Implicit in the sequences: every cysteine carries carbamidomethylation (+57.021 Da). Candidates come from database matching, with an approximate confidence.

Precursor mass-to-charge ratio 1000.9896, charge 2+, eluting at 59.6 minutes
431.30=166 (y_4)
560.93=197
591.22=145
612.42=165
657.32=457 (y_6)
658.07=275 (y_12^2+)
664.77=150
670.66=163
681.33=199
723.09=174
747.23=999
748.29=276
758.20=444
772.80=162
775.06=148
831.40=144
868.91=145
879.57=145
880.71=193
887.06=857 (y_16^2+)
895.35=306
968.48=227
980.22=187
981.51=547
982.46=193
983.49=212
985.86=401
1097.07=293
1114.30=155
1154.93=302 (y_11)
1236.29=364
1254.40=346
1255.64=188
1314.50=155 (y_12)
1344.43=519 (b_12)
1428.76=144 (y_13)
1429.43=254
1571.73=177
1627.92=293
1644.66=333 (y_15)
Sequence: [Acetyl]-GEKSENCGVPEDLLNGLK
Posterior probability: 0.90
Calculated monoisotopic mass: 1999.9521 Da
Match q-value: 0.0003
From protein: Tetratricopeptide repeat protein 1 (TTC1, Q99614)
Taxon: Homo sapiens
Order not fixed by the main ion series: G1-E2, S4-E5, G8-D12, N15-K18

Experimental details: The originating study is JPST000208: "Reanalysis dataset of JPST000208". Species of origin: Homo sapiens. Sample details: material: cultured cells; health: colorectal cancer; mixed cell lines: SW480 (non-metastatic) and SW620 (metastatic). Digestion was done with trypsin. Instrument of acquisition: LTQ Orbitrap Velos. Expect fragment mass errors of up to 0.5 m/z.